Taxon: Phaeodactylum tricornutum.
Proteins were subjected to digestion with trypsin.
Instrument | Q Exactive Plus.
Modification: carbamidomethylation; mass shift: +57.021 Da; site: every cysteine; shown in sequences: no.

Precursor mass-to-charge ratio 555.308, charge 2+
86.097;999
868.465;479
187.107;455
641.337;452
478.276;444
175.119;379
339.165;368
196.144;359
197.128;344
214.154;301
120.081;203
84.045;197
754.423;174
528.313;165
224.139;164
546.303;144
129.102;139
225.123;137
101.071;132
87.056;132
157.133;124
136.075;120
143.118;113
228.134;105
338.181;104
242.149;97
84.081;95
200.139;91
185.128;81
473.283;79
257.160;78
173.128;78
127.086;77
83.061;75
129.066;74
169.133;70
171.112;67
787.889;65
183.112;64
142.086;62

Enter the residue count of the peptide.
Residue count: 9.

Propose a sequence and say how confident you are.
{"QLNLYGFVR": "99%"}

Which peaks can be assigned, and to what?
86.097: immonium L/I; 868.465: y7; 641.337: y5; 478.276: y4; 175.119: y1; 339.165: b3-NH3; 214.154: a2; 120.081: immonium F; 84.045: immonium Q-NH3; 754.423: y6; 224.139: b2-H2O; 546.303: precursor-H2O²⁺; 225.123: b2-NH3; 101.071: a1; 87.056: immonium N; 136.075: immonium Y; 228.134: int(LN); 338.181: b3-H2O; 242.149: b2; 200.139: int(LN-CO); 257.160: y2-NH3

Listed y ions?
y1, y4, y5, y6 and y7.

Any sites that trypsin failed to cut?
Missed cleavages: none.